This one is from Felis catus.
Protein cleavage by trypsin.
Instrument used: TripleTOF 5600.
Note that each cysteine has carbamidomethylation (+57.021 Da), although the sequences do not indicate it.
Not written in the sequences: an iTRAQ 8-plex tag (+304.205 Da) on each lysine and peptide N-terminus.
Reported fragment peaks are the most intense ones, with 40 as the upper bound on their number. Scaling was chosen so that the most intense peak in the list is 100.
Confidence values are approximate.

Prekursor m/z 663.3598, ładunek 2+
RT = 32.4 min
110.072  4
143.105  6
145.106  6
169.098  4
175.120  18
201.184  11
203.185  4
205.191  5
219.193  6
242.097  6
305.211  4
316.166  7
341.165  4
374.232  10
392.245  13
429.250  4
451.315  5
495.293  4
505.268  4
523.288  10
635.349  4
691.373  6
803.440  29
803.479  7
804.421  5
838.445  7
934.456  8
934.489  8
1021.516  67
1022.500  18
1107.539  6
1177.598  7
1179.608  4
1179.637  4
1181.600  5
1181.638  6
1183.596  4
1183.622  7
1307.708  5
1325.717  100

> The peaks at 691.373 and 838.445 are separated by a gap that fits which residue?
With a residue mass of 147.068, phenylalanine (F) matches the gap of 147.072.

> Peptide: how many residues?
Residue count: 9.

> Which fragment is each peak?
175.120 y_1 +R; 635.349 y_5; 803.440 y_7 +PA; 934.489 y_8 +M; 392.245 b_1 +S; 523.288 b_2 +M; 691.373 b_4 +PA; 838.445 b_5 +F; 505.268 b_2-H2O; 495.293 a_2; 1325.717 prec; 316.166 int(PAF); 429.250 int(PAFL); 305.211 intact tag

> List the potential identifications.
SMPAFLAER
Certainty: 0.99

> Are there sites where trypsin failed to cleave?
It has none.